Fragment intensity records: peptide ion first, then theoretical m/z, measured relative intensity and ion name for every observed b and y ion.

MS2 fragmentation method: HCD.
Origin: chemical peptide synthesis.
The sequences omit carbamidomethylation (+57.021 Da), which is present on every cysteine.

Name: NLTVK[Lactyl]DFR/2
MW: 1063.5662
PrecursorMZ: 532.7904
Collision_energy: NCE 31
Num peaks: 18
175.119 9 y1
228.134 28 b2
319.169 2 y4²⁺
322.187 54 y2
329.182 6 b3
368.703 3 y5²⁺
419.227 3 y6²⁺
428.250 1 b4
437.214 13 y3
445.735 1 b7²⁺
475.769 1 y7²⁺
628.366 1 b5
637.330 35 y4
736.399 34 y5
743.393 1 b6
837.446 100 y6
890.462 1 b7
950.531 2 y7

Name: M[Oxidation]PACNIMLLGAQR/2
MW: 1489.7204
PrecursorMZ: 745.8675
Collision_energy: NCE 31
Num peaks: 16
175.119 100 y1
245.095 39 b2
303.178 18 y2
316.133 50 b3
374.215 15 y3
431.236 70 y4
451.268 2 y8²⁺
508.289 6 y9²⁺
544.320 41 y5
657.404 48 y6
788.445 75 y7
834.331 12 b7
901.529 10 y8
1015.572 46 y9
1060.499 3 b9
1175.602 5 y10

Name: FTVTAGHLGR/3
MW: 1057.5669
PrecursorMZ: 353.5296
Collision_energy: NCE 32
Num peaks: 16
175.119 10 y1
232.140 23 y2
241.645 9 y4²⁺
249.123 12 b2
270.156 14 y5²⁺
305.675 19 y6²⁺
345.224 32 y3
356.198 100 y7²⁺
405.733 30 y8²⁺
449.239 1 b4
456.257 8 y9²⁺
482.283 7 y4
520.277 1 b5
539.305 57 y5
610.342 47 y6
711.390 58 y7

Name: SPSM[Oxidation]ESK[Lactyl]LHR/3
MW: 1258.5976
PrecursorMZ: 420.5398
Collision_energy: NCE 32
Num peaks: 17
156.593 6 y2²⁺
175.119 22 y1
185.092 21 b2
213.135 3 y3²⁺
312.178 22 y2
356.709 9 y5²⁺
421.230 100 y6²⁺
425.262 14 y3
494.748 3 y7²⁺
538.264 25 y8²⁺
548.202 1 b5
586.790 5 y9²⁺
625.378 6 y4
635.234 2 b6
712.410 7 y5
841.453 9 y6
988.488 1 y7

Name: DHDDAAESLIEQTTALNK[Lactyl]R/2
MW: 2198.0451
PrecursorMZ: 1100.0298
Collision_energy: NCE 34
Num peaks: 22
175.119 64 y1
253.093 100 b2
368.120 53 b3
483.147 73 b4
489.278 28 y3
554.184 90 b5
602.362 14 y4
625.221 71 b6
673.399 23 y5
754.264 46 b7
774.447 21 y6
841.296 31 b8
875.495 38 y7
954.380 21 b9
1003.553 66 y8
1067.464 26 b10
1132.596 75 y9
1245.680 81 y10
1358.764 41 y11
1445.796 77 y12
1574.838 46 y13
1645.875 34 y14

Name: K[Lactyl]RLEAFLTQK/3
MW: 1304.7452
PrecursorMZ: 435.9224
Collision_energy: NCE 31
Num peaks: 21
138.089 1 y2²⁺
147.113 45 y1
179.116 4 b2²⁺
235.658 9 b3²⁺
245.155 4 y4²⁺
275.171 32 y2
300.179 49 b4²⁺
318.689 10 y5²⁺
335.698 23 b5²⁺
357.224 13 b2
376.219 98 y3
470.309 19 b3
489.303 100 y4
553.322 3 y9²⁺
599.351 90 b4
636.372 39 y5
670.388 98 b5
707.409 24 y6
817.457 57 b6
836.451 2 y7
930.541 2 b7